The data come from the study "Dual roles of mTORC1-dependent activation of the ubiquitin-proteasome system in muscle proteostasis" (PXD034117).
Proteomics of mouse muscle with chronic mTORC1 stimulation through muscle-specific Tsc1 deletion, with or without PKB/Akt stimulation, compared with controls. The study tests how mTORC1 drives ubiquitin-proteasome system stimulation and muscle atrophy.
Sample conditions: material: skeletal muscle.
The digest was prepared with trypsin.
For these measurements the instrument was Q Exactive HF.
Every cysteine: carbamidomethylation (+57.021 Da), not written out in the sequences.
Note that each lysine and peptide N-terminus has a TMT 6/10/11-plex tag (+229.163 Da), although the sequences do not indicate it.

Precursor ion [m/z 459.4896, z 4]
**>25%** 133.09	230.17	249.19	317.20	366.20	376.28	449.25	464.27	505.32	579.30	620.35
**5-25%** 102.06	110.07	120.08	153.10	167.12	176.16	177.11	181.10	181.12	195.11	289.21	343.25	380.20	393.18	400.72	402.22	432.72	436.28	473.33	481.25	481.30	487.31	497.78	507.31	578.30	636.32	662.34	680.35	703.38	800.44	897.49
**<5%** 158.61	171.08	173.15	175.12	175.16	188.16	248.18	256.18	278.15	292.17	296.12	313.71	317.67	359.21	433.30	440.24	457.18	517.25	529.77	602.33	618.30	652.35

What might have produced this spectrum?
SFDTPPPPM(+15.99)DEK
Confidence: 99%

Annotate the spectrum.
{"102.06": "imm. E", "120.08": "imm. F", "167.12": "int PP-28", "195.11": "int PP", "230.17": "tag ion", "289.21": "a1", "292.17": "int PPP", "317.20": "b1", "376.28": "y1", "400.72": "y5-64^2+", "432.72": "y5^2+", "436.28": "a2", "449.25": "y6-64^2+", "457.18": "int PPM(+15.99)D", "464.27": "b2", "481.25": "y6^2+", "487.31": "y2-18", "497.78": "y7-64^2+", "505.32": "y2", "529.77": "y7^2+", "578.30": "y8^2+", "579.30": "b3", "602.33": "y3-18", "620.35": "y3", "652.35": "a4", "662.34": "b4-18", "680.35": "b4", "703.38": "y4-64", "800.44": "y5-64", "897.49": "y6-64"}

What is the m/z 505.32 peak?
The ion observed at m/z 505.32 is y2. It represents the last 2 residues (EK), charge 1+.

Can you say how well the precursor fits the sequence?
The mass error is +3.7 ppm, as the calculated m/z is 459.4879.

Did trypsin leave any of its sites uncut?
No missed sites.